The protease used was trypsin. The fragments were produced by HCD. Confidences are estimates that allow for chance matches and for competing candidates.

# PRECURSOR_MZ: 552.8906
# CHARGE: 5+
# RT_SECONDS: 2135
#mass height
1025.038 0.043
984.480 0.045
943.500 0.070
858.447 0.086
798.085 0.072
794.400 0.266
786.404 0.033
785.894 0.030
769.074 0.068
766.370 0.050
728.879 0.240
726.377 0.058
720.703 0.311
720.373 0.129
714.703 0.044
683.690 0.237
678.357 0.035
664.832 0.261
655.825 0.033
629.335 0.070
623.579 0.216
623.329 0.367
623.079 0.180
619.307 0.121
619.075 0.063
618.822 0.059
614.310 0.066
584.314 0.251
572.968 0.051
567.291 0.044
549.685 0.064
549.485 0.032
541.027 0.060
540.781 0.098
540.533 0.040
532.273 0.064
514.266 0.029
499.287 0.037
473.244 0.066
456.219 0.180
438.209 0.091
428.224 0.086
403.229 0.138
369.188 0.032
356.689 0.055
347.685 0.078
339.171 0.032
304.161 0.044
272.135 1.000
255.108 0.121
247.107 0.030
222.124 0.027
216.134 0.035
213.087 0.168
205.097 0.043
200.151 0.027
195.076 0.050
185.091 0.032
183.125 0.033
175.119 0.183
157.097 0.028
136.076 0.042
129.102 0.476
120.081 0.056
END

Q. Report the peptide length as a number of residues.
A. 23 residues in total.

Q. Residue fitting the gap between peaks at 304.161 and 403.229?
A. gap=99.068; residue=valine (V); residue mass=99.068

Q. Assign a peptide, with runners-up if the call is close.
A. RDPSKQYGLKMKTSRAFFSEVER (high, 99%)

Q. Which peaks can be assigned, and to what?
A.
120.081  imm F
136.076  imm Y
157.097  internal PS-CO
175.119  y_1
185.091  internal PS
213.087  internal DP
216.134  internal SK
255.108  b_2-NH3
272.135  b_2
304.161  y_2
347.685  b_6-H2O^2
356.689  b_6^2
369.188  b_3
403.229  y_3
428.224  a_4
438.209  b_4-H2O
456.219  b_4
514.266  y_4-H2O
532.273  y_4
549.485  precursor-NH3^5
549.685  precursor-NH3^5 iso1
567.291  b_5-NH3
584.314  b_5
614.310  y_10^2
619.307  y_5
629.335  y_16^3
655.825  y_11-H2O^2
664.832  y_11^2
683.690  y_17^3
720.373  y_12-NH3^2
726.377  y_18^3
728.879  y_12^2
766.370  y_6
769.074  y_19^3
785.894  y_13-NH3^2
794.400  y_13^2
798.085  y_20^3
858.447  y_14^2
943.500  y_16^2
984.480  y_8
1025.038  y_17^2